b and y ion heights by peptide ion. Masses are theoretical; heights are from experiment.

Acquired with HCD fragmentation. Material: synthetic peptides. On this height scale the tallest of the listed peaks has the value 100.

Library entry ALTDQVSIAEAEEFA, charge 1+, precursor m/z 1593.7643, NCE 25
529.262 / 19.9% b5
628.330 / 100.0% b6
715.362 / 47.9% b7
766.325 / 16.4% y7
828.446 / 88.2% b8
879.409 / 13.0% y8
899.483 / 67.4% b9
966.441 / 26.9% y9
1028.526 / 70.8% b10
1099.563 / 72.9% b11
1228.606 / 50.8% b12
1357.648 / 56.0% b13
1504.717 / 21.3% b14

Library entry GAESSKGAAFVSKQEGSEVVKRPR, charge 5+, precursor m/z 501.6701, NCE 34
129.066 / 44.0% b2
175.119 / 78.0% y1
219.150 / 13.0% y5+++
258.108 / 6.8% b3
272.172 / 27.9% y2
324.198 / 3.6% y8+++
343.205 / 6.8% y9+++
377.756 / 15.5% y6++
386.219 / 4.7% y10+++
471.604 / 20.5% y12+++
485.793 / 9.5% y8++
493.248 / 5.2% b15+++
500.614 / 39.9% y13+++
514.304 / 56.2% y9++
533.637 / 30.1% y14+++
560.267 / 10.5% b6
578.825 / 66.0% y10++
582.660 / 31.7% y15+++
606.339 / 20.6% y16+++
617.289 / 8.2% b7
617.302 / 8.2% b19+++
642.855 / 100.0% y11++
649.025 / 28.4% y18+++
691.724 / 9.1% y19+++
706.902 / 20.6% y12++
750.418 / 60.3% y13++
759.363 / 8.1% b9
799.952 / 13.7% y14++
873.487 / 5.4% y15++

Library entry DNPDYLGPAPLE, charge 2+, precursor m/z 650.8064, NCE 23
148.060 / 19.6% y1
230.077 / 13.9% b2
261.145 / 6.3% y2
327.130 / 0.7% b3
358.197 / 100.0% y3
429.234 / 3.1% y4
442.157 / 10.0% b4
526.287 / 9.5% y5
583.309 / 71.8% y6
605.220 / 21.6% b5
696.393 / 19.1% y7
718.304 / 32.0% b6
775.326 / 7.6% b7
859.456 / 5.7% y8
943.416 / 26.0% b9
974.483 / 1.8% y9
1040.468 / 1.3% b10
1071.536 / 12.1% y10
1153.552 / 5.2% b11

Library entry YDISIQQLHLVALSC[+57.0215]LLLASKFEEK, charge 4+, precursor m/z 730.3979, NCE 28
147.113 / 9.5% y1
276.155 / 12.3% y2
279.098 / 63.4% b2
392.182 / 12.1% b3
476.261 / 6.6% y8++
479.214 / 8.6% b4
532.803 / 6.6% y9++
653.364 / 7.5% y17+++
680.361 / 5.8% y5
691.377 / 7.4% b12++
712.876 / 7.0% y12++
733.745 / 5.7% y19+++
767.393 / 16.3% y6
769.418 / 7.2% y13++
776.431 / 19.6% y20+++
804.937 / 7.3% y14++
814.126 / 36.1% y21+++
838.430 / 38.5% y7
843.137 / 100.0% y22+++
854.471 / 12.2% y15++
880.831 / 52.7% y23+++
881.812 / 28.8% b23+++
911.013 / 6.9% y16++
919.174 / 28.8% y24+++
951.515 / 33.5% y8
979.543 / 21.6% y17++
1036.085 / 5.8% y18++
1064.599 / 18.4% y9
1076.595 / 4.6% b19++
1100.114 / 8.6% y19++
1164.143 / 8.5% y20++
1177.683 / 5.7% y10

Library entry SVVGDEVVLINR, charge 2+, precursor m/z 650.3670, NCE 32
175.119 / 6.6% y1
187.108 / 56.1% b2
286.176 / 6.6% b3
289.162 / 13.2% y2
343.198 / 1.8% b4
402.246 / 16.0% y3
458.225 / 1.5% b5
515.330 / 32.7% y4
557.317 / 1.6% y10++
587.267 / 2.4% b6
614.398 / 55.7% y5
686.336 / 1.9% b7
713.467 / 31.1% y6
785.404 / 0.8% b8
842.509 / 24.2% y7
957.536 / 21.4% y8
1014.558 / 100.0% y9
1113.626 / 45.2% y10

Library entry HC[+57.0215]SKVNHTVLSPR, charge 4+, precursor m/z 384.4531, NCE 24
175.119 / 20.7% y1
272.172 / 31.3% y2
288.470 / 6.8% b7+++
298.097 / 12.1% b2
322.152 / 30.7% b8+++
359.204 / 51.1% y3
432.201 / 47.7% b7++
472.288 / 100.0% y4
482.725 / 35.7% b8++
511.791 / 5.5% y9++
532.259 / 24.1% b9++
571.356 / 26.7% y5
726.335 / 5.6% b6